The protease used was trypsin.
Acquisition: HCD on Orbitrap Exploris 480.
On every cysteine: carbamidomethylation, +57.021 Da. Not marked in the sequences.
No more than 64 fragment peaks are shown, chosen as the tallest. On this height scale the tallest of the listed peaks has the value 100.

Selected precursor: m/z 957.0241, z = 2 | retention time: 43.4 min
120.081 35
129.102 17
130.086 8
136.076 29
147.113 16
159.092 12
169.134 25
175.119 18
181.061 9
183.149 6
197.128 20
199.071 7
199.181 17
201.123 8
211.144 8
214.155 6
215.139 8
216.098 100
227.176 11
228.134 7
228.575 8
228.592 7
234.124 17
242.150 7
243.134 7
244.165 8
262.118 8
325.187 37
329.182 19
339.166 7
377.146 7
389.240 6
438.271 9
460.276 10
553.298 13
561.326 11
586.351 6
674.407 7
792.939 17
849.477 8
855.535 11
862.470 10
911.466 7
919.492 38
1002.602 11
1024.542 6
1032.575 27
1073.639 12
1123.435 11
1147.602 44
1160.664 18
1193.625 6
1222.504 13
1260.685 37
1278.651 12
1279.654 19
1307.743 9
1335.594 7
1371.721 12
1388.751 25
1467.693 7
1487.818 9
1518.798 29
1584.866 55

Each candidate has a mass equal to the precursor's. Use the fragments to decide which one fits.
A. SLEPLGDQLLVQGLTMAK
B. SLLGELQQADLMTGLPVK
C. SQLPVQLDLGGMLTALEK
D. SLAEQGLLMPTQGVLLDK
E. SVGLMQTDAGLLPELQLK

Choice C (SQLPVQLDLGGMLTALEK). Counting the matched b and y ions gives 3 for A, 2 for B, 17 for C, 2 for D and 1 for E.

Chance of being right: 99%
Annotated peaks: 147.11 y1; 389.24 y3; 460.28 y4; 561.33 y5; 674.41 y6; 862.47 y8; 919.49 y9; 1032.58 y10; 1147.60 y11; 1260.69 y12; 1388.75 y13; 1487.82 y14; 1584.87 y15; 792.94 y15^2; 849.48 y16^2; 216.10 b2; 329.18 b3; 129.10 y1-H2O; 130.09 y1-NH3; 1371.72 y13-NH3; 199.07 b2-NH3; 169.13 int. PV-CO; 183.15 int. LP-CO; 197.13 int. PV; 211.14 int. LP; 214.16 int. QL-CO; 215.14 int. LT; 228.13 int. VQ; 242.15 int. QL; 243.13 int. LE; 325.19 int. PVQ; 438.27 int. QLPV; 553.30 int. PVQLD